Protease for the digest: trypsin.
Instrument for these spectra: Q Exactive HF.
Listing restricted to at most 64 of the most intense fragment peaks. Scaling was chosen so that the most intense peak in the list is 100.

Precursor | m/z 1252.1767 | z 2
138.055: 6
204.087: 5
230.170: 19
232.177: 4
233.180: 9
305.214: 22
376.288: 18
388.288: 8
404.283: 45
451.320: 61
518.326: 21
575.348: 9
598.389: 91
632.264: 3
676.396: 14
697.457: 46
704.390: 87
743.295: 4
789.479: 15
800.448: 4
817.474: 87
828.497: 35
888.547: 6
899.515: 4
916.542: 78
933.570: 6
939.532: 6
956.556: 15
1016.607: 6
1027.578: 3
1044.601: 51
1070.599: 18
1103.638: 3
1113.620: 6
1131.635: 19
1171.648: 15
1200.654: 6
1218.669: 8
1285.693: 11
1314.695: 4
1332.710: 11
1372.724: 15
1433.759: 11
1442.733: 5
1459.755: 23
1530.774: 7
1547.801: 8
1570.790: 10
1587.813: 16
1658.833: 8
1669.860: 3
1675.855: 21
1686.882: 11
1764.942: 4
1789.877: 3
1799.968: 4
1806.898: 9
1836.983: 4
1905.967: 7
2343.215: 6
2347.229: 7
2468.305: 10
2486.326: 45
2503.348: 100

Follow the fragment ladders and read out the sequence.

The precursor's neutral mass is 2502.339 Da, given m/z 1252.1767 and charge 2+.

y ladder from the C-terminus, baseline water + proton = 19.018:
y1 451.320: +432.302 = K(+304.21)
y2 598.389: +147.069 = F
y3 697.457: +99.068 = V
y4 828.497: +131.040 = M
y5 956.556: +128.059 = Q
y6 1070.599: +114.043 = N
y7 1171.648: +101.049 = T
y8 1285.693: +114.045 = N
y9 1372.724: +87.031 = S
y10 1459.755: +87.031 = S
y11 1587.813: +128.058 = Q
y12 1686.882: +99.069 = V
y13 1799.968: +113.086 = L/I
How far from the last y ion to MH+? 703.38 = a gap (residues unknown)

b ladder, starting at 1.007 for a proton, read from the N-terminus:
b1 404.283: +403.276 = V with the terminal +304.21
b2 518.326: +114.043 = N
b3 575.348: +57.022 = G
b4 704.390: +129.042 = E
b5 817.474: +113.084 = L/I
b6 916.542: +99.068 = V
b7 1044.601: +128.059 = Q
b8 1131.635: +87.034 = S
b9 1218.669: +87.034 = S
b10 1332.710: +114.041 = N
b11 1433.759: +101.049 = T
b12 1547.801: +114.042 = N
b13 1675.855: +128.054 = Q
b14 1806.898: +131.043 = M
b15 1905.967: +99.069 = V
Remainder from the last b ion to MH+ minus water: 579.37 = perhaps F + K(+304.21) (order unknown)

Spectrum assigned to (tmtpro)-VNGEIVQSSNTNQMVFK(tmtpro) (calc. 2502.340 Da). The ladders do not distinguish L from I.

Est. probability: 99%
Peak identities:
2503.348 → parent
598.389 → y2
704.390 → b4
817.474 → b5
916.542 → b6
451.320 → y1
1044.601 → b7
697.457 → y3
404.283 → b1
828.497 → y4
1459.755 → y10
305.214 → intact tag
1675.855 → b13
518.326 → b2
1131.635 → b8
1070.599 → y6
376.288 → a1
1587.813 → y11
956.556 → y5
789.479 → a5
1372.724 → y9
1171.648 → y7
676.396 → a4
1686.882 → y12
1433.759 → b11
1285.693 → y8
1332.710 → b10
1570.790 → y11-NH3
1806.898 → b14
575.348 → b3
1218.669 → b9
1547.801 → b12
1658.833 → b13-NH3
1905.967 → b15
1530.774 → b12-NH3
1200.654 → b9-H2O
1113.620 → b8-H2O
888.547 → a6
939.532 → y5-NH3
1016.607 → a7
1442.733 → y10-NH3
1314.695 → b10-H2O
800.448 → b5-NH3
1799.968 → y13
899.515 → b6-NH3
1027.578 → b7-NH3
1789.877 → b14-NH3
1103.638 → a8
1669.860 → y12-NH3